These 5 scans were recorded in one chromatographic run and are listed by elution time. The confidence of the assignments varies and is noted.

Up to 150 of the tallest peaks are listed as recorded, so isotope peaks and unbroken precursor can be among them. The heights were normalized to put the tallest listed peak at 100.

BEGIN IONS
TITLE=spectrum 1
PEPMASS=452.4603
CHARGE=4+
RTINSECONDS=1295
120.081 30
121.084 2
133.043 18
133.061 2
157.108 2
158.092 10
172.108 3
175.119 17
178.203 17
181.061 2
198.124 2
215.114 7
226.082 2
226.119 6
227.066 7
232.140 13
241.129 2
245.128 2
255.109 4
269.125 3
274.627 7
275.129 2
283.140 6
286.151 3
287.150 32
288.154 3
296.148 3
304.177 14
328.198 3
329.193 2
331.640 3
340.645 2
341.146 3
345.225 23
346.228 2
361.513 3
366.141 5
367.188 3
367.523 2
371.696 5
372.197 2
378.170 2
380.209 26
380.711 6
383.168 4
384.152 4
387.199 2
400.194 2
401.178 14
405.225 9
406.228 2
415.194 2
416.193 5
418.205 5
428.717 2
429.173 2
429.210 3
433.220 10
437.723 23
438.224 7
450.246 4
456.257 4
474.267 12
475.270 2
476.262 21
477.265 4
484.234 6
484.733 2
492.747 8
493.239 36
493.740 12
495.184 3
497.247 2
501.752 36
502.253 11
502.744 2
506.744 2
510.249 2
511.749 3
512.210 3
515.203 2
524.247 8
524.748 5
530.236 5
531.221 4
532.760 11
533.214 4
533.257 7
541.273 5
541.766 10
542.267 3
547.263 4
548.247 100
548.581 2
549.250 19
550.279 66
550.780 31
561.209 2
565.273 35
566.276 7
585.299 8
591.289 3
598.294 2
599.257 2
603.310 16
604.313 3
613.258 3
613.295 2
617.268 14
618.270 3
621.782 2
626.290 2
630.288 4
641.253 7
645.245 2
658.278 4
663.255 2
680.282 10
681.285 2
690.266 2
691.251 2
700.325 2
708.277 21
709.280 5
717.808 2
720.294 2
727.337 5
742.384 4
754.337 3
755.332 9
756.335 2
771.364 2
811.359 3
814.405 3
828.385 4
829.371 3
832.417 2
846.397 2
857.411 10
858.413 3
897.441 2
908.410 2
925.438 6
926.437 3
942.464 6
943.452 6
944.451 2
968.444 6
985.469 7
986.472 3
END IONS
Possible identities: {"FREDC[Carbamidomethyl]PQDREELGR": "high"}
Cleavages seen: 12 of 13
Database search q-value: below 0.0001
Protein: FAD-linked sulfhydryl oxidase ALR (Gfer, P56213)
Peak assignments: 120.08 imm(F), 121.08 imm(F)+i, 133.04 imm(C(cam)), 157.11 y1-H2O, 158.09 y1-NH3, 175.12 y1, 198.12 int. PQ-CO, 215.11 y2-NH3, 226.12 int. PQ, 232.14 y2, 274.63 b4²⁺, 275.13 b4²⁺+i, 286.15 int. RE, 287.15 b2-NH3, 288.15 b2-NH3+i, 304.18 b2, 328.20 y3-NH3, 341.15 int. PQD, 345.23 y3, 346.23 y3+i, 367.19 y9³⁺, 367.52 y9³⁺+i, 371.70 y6-NH3²⁺, 372.20 y6-NH3²⁺+i, 380.21 y6²⁺, 380.71 y6²⁺+i, 383.17 int. RED-H2O, 400.19 int. QDR, 401.18 int. RED, 405.23 a3, 406.23 a3+i, 415.19 int. REE, 416.19 b3-NH3, 428.72 y7-H2O²⁺, 429.21 y7-NH3²⁺, 433.22 b3, 437.72 y7²⁺, 438.22 y7²⁺+i, 456.26 y4-H2O, 474.27 y4, 475.27 y4+i, 492.75 y8-H2O²⁺, 493.24 y8-NH3²⁺, 493.74 y8-NH3²⁺+i, 497.25 int. PQDR, 501.75 y8²⁺, 502.25 y8²⁺+i, 530.24 b4-H2O, 531.22 b4-NH3, 541.27 y9-H2O²⁺, 541.77 y9-NH3²⁺, 542.27 y9-NH3²⁺+i, 548.25 b4, 549.25 b4+i, 550.28 y9²⁺, 550.78 y9²⁺+i, 561.21 int. REDC[Carbamidomethyl], 585.30 y5-H2O, 603.31 y5, 604.31 y5+i, 621.78 y10-NH3²⁺, 626.29 int. PQDRE, 630.29 y10²⁺, 658.28 b10-H2O²⁺, 680.28 a5, 681.29 a5+i, 690.27 b5-H2O, 691.25 b5-NH3, 708.28 b5, 709.28 b5+i, 742.38 y6-NH3, 755.33 int. PQDREE, 756.34 int. PQDREE+i, 857.41 y7-NH3, 858.41 y7-NH3+i, 985.47 y8-NH3, 986.47 y8-NH3+i

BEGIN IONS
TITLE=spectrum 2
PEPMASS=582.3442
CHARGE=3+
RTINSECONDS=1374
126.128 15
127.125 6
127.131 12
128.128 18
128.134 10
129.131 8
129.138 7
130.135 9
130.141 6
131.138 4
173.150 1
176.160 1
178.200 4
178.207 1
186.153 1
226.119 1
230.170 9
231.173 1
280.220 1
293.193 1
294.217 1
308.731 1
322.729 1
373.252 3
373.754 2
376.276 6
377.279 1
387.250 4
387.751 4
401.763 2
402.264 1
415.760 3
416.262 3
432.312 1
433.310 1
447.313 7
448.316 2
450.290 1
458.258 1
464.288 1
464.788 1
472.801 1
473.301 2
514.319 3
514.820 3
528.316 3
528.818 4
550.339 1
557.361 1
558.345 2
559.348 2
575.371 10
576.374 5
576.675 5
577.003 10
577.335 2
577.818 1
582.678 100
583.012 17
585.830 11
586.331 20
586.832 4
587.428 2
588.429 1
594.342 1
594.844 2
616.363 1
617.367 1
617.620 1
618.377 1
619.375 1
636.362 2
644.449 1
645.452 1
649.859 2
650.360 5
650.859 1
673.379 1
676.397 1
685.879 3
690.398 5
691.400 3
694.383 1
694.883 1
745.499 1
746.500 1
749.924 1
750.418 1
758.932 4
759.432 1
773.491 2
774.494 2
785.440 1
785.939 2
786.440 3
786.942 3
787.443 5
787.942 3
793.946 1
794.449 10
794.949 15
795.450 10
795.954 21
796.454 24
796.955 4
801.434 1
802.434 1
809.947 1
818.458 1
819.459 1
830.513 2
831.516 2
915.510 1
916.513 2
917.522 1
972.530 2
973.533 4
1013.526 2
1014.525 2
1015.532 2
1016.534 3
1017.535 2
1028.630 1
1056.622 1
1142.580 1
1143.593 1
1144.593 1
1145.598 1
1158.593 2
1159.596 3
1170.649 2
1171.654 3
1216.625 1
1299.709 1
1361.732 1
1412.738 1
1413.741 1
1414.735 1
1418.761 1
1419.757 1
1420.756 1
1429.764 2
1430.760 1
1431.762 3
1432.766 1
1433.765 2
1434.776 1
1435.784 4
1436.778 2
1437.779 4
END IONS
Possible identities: {"[TMT6plex]-K[TMT6plex]GEGPQN[Deamidated]QAK[TMT6plex]": "high"}
Cleavages seen: 9 of 9
Protein: Ribosome-binding protein 1 (Rrbp1, Q99PL5)
Peak assignments: 126.13 tag reporter, 127.13 tag reporter, 127.13 tag reporter, 128.13 tag reporter, 128.13 tag reporter, 129.13 tag reporter, 129.14 tag reporter, 130.14 tag reporter, 130.14 tag reporter, 131.14 tag reporter, 230.17 intact tag, 231.17 intact tag+i, 294.22 b1²⁺, 322.73 b2²⁺, 376.28 y1, 377.28 y1+i, 387.25 b3²⁺, 415.76 b4²⁺, 416.26 b4²⁺+i, 447.31 y2, 448.32 y2+i, 458.26 y6²⁺, 464.29 b5²⁺, 528.32 b6²⁺, 528.82 b6²⁺+i, 557.36 y3-H2O, 558.35 y3-NH3, 575.37 y3, 576.37 y3+i, 585.83 b7²⁺, 587.43 b1, 588.43 b1+i, 644.45 b2, 645.45 b2+i, 649.86 b8²⁺, 690.40 y4, 691.40 y4+i, 745.50 a3, 746.50 a3+i, 773.49 b3, 774.49 b3+i, 801.43 y5-NH3, 818.46 y5, 819.46 y5+i, 830.51 b4, 831.52 b4+i, 915.51 y6, 972.53 y7, 1158.59 y9, 1170.65 b7

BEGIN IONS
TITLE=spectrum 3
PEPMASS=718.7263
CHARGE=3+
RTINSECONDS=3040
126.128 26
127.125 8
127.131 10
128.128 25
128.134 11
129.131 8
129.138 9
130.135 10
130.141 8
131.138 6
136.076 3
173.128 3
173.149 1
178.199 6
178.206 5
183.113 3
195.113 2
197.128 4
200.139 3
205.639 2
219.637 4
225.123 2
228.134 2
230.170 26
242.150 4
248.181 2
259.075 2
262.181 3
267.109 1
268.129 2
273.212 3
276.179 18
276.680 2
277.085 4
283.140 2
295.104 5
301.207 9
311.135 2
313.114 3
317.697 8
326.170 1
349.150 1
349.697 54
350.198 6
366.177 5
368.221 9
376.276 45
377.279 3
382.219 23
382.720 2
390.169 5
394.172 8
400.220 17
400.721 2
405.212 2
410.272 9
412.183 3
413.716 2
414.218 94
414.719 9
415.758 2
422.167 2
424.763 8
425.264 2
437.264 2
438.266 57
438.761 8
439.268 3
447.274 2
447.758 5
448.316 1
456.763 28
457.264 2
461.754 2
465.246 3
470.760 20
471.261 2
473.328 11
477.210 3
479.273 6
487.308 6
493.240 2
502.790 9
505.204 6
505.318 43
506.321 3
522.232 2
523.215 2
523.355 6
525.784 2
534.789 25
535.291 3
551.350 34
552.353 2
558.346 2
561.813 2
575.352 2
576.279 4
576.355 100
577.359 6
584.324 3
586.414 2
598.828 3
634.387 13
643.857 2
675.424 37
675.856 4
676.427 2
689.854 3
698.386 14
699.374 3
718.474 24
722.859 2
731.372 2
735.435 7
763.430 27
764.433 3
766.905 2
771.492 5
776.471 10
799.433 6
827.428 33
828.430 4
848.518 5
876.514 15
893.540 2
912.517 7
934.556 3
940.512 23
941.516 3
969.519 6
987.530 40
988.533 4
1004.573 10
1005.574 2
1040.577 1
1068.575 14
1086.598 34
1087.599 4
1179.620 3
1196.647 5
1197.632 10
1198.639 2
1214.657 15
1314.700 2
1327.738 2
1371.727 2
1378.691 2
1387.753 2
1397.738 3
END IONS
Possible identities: {"[TMT6plex]-AHLM[Oxidation]EIQVN[Ammonia-loss]GGTVAEK[TMT6plex]": "medium"}
Peak assignments: 126.13 tag reporter, 127.13 tag reporter, 127.13 tag reporter, 128.13 tag reporter, 128.13 tag reporter, 129.13 tag reporter, 129.14 tag reporter, 130.14 tag reporter, 130.14 tag reporter, 131.14 tag reporter, 200.14 int. QV-CO, 219.64 b2²⁺, 228.13 int. QV, 230.17 intact tag, 242.15 int. IQ, 259.08 int. M[Oxidation]E-H2O, 273.21 a1, 276.18 b3²⁺, 276.68 b3²⁺+i, 277.09 int. M[Oxidation]E, 301.21 b1, 311.14 int. VN[Ammonia-loss]GG, 313.11 int. N[Ammonia-loss]GGT, 349.70 b4²⁺, 350.20 b4²⁺+i, 376.28 y1, 377.28 y1+i, 390.17 int. LM[Oxidation]E, 405.21 b5-H2O²⁺, 410.27 a2, 414.22 b5²⁺, 414.72 b5²⁺+i, 438.27 b2, 439.27 b2+i, 461.75 b6-H2O²⁺, 470.76 b6²⁺, 471.26 b6²⁺+i, 487.31 y2-H2O, 505.32 y2, 506.32 y2+i, 523.36 a3, 525.78 b7-H2O²⁺, 534.79 b7²⁺, 535.29 b7²⁺+i, 551.35 b3, 552.35 b3+i, 558.35 y3-H2O, 576.36 y3, 577.36 y3+i, 584.32 b8²⁺, 598.83 y10-H2O²⁺, 634.39 b4-CH4SO, 675.42 y4, 676.43 y4+i, 689.85 b11²⁺, 698.39 b4, 731.37 b12-H2O²⁺, 763.43 b5-CH4SO, 764.43 b5-CH4SO+i, 776.47 y5, 799.43 a5, 827.43 b5, 828.43 b5+i, 876.51 b6-CH4SO, 912.52 a6, 940.51 b6, 941.52 b6+i, 969.52 y8-H2O, 987.53 y8, 988.53 y8+i, 1004.57 b7-CH4SO, 1005.57 b7-CH4SO+i, 1040.58 a7, 1068.58 b7, 1086.60 y9, 1087.60 y9+i, 1196.65 y10-H2O, 1197.63 y10-NH3, 1198.64 y10-NH3+i, 1214.66 y10, 1314.70 b11-CH4SO, 1327.74 y11, 1378.69 b11

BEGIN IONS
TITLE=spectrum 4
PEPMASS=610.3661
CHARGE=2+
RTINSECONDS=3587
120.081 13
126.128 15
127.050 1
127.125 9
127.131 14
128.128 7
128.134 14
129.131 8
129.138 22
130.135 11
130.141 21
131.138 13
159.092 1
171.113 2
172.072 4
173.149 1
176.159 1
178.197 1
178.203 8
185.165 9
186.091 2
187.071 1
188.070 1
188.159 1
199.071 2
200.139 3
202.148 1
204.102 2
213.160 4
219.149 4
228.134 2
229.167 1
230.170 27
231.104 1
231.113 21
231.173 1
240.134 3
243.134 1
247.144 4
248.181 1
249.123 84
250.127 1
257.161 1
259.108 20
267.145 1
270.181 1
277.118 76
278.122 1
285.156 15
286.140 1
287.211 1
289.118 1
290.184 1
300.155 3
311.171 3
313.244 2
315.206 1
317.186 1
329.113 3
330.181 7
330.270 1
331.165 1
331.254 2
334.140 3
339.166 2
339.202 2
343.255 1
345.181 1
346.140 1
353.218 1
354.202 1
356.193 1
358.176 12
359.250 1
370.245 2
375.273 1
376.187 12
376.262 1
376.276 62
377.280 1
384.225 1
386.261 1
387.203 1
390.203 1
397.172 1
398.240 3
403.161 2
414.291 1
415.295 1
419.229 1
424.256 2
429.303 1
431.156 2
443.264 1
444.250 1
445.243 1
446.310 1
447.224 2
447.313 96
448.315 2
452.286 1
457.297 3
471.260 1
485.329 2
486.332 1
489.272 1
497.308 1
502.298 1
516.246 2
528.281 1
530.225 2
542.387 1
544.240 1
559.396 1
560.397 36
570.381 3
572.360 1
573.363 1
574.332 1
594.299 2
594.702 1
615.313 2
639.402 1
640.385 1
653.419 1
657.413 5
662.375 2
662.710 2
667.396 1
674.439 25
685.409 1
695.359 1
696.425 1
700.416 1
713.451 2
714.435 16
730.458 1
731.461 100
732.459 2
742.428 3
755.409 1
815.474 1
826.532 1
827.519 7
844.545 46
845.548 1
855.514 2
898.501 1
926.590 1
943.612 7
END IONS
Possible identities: {"EFVLGNLAK[TMT6plex]": "high"}
Cleavages seen: 7 of 8
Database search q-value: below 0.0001
Protein: Alanine aminotransferase 2 (Gpt2, Q8BGT5)
Peak assignments: 120.08 imm(F), 126.13 tag reporter, 127.13 tag reporter, 127.13 tag reporter, 128.13 tag reporter, 128.13 tag reporter, 129.13 tag reporter, 129.14 tag reporter, 130.14 tag reporter, 130.14 tag reporter, 131.14 tag reporter, 171.11 int. LG, 172.07 int. GN, 185.17 int. VL-CO, 200.14 int. NL-CO, 213.16 int. VL, 219.15 int. FV-CO, 228.13 int. NL, 230.17 intact tag, 231.17 intact tag+i, 247.14 int. FV, 249.12 a2, 250.13 a2+i, 259.11 b2-H2O, 270.18 int. VLG, 277.12 b2, 278.12 b2+i, 285.16 int. LGN, 356.19 int. GNLA, 358.18 b3-H2O, 359.25 y1-NH3, 376.19 b3, 376.28 y1, 377.28 y1+i, 384.23 int. VLGN, 398.24 int. LGNL, 429.30 y2-H2O, 447.31 y2, 448.32 y2+i, 471.26 b4-H2O, 489.27 b4, 528.28 b5-H2O, 542.39 y3-H2O, 560.40 y3, 657.41 y4-NH3, 674.44 y4, 714.44 y5-NH3, 731.46 y5, 732.46 y5+i, 755.41 b7-H2O, 827.52 y6-NH3, 844.55 y6, 845.55 y6+i, 926.59 y7-NH3, 943.61 y7

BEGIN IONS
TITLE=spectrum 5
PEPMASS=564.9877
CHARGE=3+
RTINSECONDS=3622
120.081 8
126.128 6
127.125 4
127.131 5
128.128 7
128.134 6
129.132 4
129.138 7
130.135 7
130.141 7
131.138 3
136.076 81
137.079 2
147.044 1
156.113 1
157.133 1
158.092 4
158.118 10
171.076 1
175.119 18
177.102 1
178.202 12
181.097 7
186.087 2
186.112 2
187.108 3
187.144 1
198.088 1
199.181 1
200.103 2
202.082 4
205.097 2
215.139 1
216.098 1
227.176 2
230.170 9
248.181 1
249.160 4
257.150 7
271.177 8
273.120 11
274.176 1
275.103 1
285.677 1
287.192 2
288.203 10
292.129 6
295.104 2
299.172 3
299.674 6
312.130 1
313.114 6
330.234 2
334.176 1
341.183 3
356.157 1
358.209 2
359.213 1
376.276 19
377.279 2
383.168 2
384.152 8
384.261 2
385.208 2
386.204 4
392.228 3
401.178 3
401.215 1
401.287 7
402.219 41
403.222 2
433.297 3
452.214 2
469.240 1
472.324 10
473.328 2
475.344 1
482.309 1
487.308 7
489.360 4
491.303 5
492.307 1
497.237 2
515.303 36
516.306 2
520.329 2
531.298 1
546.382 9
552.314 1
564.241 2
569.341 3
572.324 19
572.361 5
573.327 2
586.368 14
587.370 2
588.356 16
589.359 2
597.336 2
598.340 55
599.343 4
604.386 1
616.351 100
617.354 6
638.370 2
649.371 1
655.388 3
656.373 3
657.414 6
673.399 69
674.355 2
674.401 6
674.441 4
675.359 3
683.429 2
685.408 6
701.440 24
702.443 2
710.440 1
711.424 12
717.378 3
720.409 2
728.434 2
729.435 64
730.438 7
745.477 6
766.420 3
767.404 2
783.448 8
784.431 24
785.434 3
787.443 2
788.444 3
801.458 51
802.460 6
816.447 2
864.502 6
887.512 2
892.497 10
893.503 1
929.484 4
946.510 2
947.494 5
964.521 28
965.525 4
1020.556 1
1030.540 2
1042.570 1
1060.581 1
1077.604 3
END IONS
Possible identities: {"[TMT6plex]-GDLTLYQSNAILR": "high"}
Cleavages seen: 12 of 12
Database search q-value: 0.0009
Peak assignments: 126.13 tag reporter, 127.13 tag reporter, 127.13 tag reporter, 128.13 tag reporter, 128.13 tag reporter, 129.13 tag reporter, 129.14 tag reporter, 130.14 tag reporter, 130.14 tag reporter, 131.14 tag reporter, 136.08 imm(Y), 137.08 imm(Y)+i, 158.09 y1-NH3, 175.12 y1, 186.09 int. NA, 187.14 int. LT-CO, 198.09 int. QS-H2O, 199.18 int. IL-CO, 202.08 int. SN, 215.14 int. LT, 216.10 int. QS, 227.18 int. IL, 230.17 intact tag, 271.18 y2-NH3, 273.12 int. SNA, 287.19 b1, 288.20 y2, 292.13 int. YQ, 299.17 int. NAI, 384.26 y3-NH3, 386.20 int. SNAI, 392.23 y7-H2O²⁺, 401.18 int. QSNA, 401.29 y3, 402.22 b2, 403.22 b2+i, 472.32 y4, 473.33 y4+i, 487.31 a3, 515.30 b3, 516.31 b3+i, 569.34 y5-NH3, 586.37 y5, 587.37 y5+i, 588.36 a4, 589.36 a4+i, 598.34 b4-H2O, 599.34 b4-H2O+i, 616.35 b4, 617.35 b4+i, 655.39 y6-H2O, 656.37 y6-NH3, 673.40 y6, 674.40 y6+i, 701.44 a5, 702.44 a5+i, 711.42 b5-H2O, 729.44 b5, 730.44 b5+i, 783.45 y7-H2O, 784.43 y7-NH3, 785.43 y7-NH3+i, 801.46 y7, 802.46 y7+i, 864.50 a6, 892.50 b6, 893.50 b6+i, 946.51 y8-H2O, 947.49 y8-NH3, 964.52 y8, 965.53 y8+i, 1020.56 b7, 1060.58 y9-NH3, 1077.60 y9

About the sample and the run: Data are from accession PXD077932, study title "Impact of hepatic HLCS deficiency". The sample was obtained from Mus musculus. Conditions of this sample: run type: fraction series; material: liver; genotype: Hlcs floxed; time: 24 h fasted; tmt mix: eGFP-injected control and iCre-injected Hlcs liver knockout; fraction: 3. Proteins were digested with trypsin. The spectra come from Orbitrap Fusion Lumos, and fragmentation was by HCD.